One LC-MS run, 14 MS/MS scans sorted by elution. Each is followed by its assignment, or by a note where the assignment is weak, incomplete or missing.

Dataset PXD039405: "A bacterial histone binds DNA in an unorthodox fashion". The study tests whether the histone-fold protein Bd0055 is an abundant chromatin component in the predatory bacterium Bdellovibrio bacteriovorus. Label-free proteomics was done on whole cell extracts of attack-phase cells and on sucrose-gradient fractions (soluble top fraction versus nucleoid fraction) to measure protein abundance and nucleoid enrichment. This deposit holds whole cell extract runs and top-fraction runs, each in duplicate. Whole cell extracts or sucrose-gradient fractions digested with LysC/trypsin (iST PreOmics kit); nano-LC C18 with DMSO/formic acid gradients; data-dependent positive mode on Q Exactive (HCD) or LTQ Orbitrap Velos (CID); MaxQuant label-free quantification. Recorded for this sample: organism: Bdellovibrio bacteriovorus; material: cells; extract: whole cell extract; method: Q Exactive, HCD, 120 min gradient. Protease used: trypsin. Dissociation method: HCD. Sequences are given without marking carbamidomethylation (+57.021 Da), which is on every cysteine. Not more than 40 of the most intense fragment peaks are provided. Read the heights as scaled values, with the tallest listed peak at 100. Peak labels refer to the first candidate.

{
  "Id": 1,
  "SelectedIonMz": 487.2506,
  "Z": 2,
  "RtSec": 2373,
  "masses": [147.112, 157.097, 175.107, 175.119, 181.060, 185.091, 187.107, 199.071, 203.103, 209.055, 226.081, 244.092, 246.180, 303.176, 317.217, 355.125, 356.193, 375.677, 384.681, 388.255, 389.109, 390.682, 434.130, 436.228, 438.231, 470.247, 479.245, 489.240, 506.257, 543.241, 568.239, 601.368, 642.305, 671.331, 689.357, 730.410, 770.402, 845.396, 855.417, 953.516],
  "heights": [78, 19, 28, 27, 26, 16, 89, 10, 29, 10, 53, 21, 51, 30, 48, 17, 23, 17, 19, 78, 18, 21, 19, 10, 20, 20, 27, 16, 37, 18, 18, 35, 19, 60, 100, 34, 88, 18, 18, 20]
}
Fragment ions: 147.112: y1 +K; 246.180: y2 +V; 317.217: y3 +A; 388.255: y4 +A; 601.368: y6 +NV; 730.410: y7 +E; 244.092: b2 +EN; 226.081: b2-H2O; 355.125: b3-H2O; 568.239: b5-H2O; 356.193: internal-NVAA
Call: ENENVAAVK
Reliability: fairly confident
Alternative assignments: none in contention
PTMs: none
Error: -1.0 ppm
Matched intensity: 35%

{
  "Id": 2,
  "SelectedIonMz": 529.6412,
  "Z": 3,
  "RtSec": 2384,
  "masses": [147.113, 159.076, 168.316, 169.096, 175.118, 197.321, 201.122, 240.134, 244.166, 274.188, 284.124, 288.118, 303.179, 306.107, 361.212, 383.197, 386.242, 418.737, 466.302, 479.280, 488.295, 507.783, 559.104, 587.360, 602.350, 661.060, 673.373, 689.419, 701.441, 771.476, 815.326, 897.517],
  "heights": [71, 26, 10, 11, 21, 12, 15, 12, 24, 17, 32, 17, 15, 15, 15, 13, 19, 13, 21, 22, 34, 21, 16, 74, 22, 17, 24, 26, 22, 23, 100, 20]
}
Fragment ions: -
Call: no reliable match

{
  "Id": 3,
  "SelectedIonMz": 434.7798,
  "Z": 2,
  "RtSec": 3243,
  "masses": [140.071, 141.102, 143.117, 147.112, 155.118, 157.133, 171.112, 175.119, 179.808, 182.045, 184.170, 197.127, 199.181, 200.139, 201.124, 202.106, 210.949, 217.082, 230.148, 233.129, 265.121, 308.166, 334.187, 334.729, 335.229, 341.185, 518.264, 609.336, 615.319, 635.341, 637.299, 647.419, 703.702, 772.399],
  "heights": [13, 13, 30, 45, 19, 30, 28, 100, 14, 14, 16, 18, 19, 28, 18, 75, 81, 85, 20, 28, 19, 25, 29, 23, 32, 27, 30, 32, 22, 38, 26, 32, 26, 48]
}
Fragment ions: -
Call: no peptide assigned

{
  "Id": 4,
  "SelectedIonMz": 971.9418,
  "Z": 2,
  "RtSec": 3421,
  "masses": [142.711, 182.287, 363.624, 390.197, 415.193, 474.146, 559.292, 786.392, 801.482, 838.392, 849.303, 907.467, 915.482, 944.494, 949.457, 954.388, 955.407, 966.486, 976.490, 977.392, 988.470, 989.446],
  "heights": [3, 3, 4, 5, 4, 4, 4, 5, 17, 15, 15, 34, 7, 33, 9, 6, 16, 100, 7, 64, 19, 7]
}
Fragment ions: -
Call: none found

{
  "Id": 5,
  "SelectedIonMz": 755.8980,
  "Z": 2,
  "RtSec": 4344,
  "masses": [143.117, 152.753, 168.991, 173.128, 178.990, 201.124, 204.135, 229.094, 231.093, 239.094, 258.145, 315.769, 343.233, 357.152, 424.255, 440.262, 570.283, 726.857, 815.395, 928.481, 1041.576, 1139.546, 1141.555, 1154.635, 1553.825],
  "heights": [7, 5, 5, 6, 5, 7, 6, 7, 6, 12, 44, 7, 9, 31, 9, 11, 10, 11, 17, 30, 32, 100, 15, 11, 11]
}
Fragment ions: 815.395: y7; 928.481: y8 +L; 1041.576: y9 +L; 1154.635: y10 +L; 229.094: b2 +NN; 357.152: b3 +Q
Call: NNQLLLLSHESSR
Reliability: fairly confident
Alternative assignments: none in contention
PTMs: none
Error: -5.6 ppm
Matched intensity: 31%

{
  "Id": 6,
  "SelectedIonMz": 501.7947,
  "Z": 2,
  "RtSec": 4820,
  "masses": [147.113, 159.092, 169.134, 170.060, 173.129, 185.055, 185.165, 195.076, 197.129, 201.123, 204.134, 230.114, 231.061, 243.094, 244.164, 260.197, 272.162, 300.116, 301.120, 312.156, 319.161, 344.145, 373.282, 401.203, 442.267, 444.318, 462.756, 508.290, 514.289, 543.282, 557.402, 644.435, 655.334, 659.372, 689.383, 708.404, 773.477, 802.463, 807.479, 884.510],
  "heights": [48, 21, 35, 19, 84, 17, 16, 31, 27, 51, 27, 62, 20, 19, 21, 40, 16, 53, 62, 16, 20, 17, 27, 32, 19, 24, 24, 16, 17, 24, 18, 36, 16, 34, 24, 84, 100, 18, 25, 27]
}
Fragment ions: 147.113: y1 +K; 260.197: y2 +L; 373.282: y3 +L; 444.318: y4 +A; 557.402: y5 +L; 644.435: y6 +S; 773.477: y7 +E; 230.114: b2 +TQ; 884.510: y8-NH3; 442.267: y8-H2O++; 272.162: internal-SLA; 401.203: internal-ESLA
Call: TQESLALLK
Reliability: confident
Alternative assignments: none in contention
PTMs: none
Error: -0.9 ppm
Matched intensity: 35%

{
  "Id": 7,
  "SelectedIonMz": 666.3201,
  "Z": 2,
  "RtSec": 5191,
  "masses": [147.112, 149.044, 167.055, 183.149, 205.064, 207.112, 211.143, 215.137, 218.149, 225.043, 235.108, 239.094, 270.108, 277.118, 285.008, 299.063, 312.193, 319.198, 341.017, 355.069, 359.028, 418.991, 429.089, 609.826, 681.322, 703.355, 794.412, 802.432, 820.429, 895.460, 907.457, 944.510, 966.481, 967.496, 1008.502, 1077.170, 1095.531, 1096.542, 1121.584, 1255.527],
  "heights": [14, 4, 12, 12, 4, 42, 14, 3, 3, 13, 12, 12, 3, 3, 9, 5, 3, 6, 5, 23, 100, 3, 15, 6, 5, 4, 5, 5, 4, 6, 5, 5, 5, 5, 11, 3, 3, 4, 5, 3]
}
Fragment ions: -
Call: no peptide assigned

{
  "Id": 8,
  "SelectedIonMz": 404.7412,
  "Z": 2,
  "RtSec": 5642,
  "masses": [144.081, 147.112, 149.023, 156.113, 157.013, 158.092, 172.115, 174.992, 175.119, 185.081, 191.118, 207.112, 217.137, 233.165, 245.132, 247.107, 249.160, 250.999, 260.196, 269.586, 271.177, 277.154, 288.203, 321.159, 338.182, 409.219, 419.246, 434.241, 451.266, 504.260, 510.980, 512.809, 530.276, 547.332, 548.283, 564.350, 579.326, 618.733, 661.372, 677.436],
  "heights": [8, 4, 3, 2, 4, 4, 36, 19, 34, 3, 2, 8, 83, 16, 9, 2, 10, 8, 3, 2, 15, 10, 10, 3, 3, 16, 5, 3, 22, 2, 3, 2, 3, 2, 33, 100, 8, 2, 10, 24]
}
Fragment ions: -
Call: unidentified

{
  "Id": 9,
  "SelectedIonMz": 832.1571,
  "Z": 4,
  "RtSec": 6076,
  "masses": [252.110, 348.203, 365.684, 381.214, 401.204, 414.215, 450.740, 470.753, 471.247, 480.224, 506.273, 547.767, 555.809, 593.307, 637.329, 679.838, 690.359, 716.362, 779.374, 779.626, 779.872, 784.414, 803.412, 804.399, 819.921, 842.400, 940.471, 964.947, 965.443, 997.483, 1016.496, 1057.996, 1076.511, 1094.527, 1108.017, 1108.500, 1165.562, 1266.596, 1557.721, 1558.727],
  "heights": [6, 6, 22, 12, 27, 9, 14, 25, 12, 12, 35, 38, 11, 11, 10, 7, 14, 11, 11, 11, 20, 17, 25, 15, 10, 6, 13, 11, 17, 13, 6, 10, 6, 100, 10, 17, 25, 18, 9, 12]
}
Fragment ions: -
Call: unidentified

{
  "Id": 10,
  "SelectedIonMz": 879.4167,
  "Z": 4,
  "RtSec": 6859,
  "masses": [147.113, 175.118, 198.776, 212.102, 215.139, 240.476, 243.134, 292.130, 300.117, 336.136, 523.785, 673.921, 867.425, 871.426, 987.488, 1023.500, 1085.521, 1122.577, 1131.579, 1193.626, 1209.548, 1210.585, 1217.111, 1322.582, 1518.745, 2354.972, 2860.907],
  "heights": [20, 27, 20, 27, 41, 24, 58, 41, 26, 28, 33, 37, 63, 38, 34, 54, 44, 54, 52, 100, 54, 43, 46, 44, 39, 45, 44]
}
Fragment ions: -
Call: unassigned

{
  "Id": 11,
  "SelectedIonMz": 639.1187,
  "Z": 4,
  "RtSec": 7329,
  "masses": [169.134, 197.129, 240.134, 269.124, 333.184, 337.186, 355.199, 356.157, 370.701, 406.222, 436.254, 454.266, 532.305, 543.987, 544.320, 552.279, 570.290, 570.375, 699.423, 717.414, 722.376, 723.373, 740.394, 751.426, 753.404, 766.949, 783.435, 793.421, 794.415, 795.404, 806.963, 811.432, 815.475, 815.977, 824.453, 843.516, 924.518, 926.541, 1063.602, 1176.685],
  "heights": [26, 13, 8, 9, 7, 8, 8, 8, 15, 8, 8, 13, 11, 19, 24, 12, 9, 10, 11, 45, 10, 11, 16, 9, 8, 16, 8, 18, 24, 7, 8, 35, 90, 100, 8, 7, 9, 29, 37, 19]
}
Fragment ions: -
Call: no peptide assigned

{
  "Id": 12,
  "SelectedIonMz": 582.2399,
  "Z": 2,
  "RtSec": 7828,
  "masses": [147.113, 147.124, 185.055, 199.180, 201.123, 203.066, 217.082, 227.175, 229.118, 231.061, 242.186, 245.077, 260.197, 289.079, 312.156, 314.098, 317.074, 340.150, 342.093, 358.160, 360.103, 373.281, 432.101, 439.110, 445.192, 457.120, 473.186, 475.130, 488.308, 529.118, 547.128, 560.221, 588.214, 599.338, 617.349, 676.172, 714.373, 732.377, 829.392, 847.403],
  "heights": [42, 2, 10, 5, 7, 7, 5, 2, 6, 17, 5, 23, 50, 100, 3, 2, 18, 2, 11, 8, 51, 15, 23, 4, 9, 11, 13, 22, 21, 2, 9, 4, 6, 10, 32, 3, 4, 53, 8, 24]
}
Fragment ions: -
Call: no reliable match

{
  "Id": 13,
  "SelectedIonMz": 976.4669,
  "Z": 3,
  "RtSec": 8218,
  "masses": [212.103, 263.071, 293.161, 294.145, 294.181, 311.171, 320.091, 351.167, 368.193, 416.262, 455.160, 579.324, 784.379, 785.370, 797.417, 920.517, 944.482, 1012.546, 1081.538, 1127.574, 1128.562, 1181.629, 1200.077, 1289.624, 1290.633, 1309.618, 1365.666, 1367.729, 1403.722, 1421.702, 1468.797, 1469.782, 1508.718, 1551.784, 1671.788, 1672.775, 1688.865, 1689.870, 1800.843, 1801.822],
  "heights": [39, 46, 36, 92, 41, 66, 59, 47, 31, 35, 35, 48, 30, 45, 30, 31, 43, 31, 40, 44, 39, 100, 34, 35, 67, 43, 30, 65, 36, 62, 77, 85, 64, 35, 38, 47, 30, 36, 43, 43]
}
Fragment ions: 294.181: y2 +FK; 797.417: y6; 944.482: y7 +F; 1081.538: y8 +H; 1421.702: y12; 1508.718: y13 +S; 1671.788: y14 +Y; 1800.843: y15 +E; 212.103: b2 +NP; 311.171: b3 +V; 368.193: b4 +G; 293.161: b3-H2O; 294.145: b3-NH3; 351.167: b4-NH3
Call: NPVGLNGVDFIEYSGPDAHFFEQVFK selected as M+1
Reliability: fairly confident
Alternative assignments: none in contention
PTMs: none
Matched intensity: 36%

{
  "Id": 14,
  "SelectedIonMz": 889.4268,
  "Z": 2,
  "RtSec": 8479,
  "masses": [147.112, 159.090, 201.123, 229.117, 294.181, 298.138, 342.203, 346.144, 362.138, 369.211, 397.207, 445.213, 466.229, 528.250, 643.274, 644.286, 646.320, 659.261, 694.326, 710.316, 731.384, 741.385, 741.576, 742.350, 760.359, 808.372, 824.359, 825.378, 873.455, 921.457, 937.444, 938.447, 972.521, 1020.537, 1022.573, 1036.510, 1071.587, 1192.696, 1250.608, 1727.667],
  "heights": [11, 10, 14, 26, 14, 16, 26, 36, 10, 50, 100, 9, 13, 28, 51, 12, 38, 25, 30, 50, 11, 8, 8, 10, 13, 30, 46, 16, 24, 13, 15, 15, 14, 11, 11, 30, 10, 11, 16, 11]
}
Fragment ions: -
Call: no reliable match